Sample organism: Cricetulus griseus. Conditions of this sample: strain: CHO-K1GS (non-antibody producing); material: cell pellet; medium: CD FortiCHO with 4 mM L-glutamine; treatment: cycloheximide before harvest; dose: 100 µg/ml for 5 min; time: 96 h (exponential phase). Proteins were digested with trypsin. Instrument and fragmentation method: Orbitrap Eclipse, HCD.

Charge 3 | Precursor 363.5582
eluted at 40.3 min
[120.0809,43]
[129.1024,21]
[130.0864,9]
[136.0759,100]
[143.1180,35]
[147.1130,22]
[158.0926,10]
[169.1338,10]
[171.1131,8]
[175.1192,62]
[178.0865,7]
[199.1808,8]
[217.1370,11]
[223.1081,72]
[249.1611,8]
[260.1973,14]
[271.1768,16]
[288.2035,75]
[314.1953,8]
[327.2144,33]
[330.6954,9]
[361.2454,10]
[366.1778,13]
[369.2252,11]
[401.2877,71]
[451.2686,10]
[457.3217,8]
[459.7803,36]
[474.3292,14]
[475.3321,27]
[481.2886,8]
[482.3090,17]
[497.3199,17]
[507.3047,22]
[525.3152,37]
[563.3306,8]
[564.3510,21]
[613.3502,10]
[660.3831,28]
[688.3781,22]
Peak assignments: y1 (175.1192) | y2 (288.2035) | y3 (401.2877) | y4 (564.3510) | y7^2 (459.7803) | b2 (171.1131) | b3 (327.2144) | b5 (525.3152) | b6 (688.3781) | y1-17 (158.0926) | y2-17 (271.1768) | y7-17^2 (451.2686) | b5-18 (507.3047) | a2 (143.1180) | a5 (497.3199) | a6 (660.3831) | Y immonium (136.0759)
Best hit: GIRPTYILR (99%)
Mods: none; Chemical formula: C50H85N15O12; Monoisotopic mass: 1087.6502 Da; Mass error: +2.3 ppm; Bond coverage: 6 of 8; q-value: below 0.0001; Measured neutral mass: 1087.653 Da; Stretches of unproven order: G1-I2, P4-T5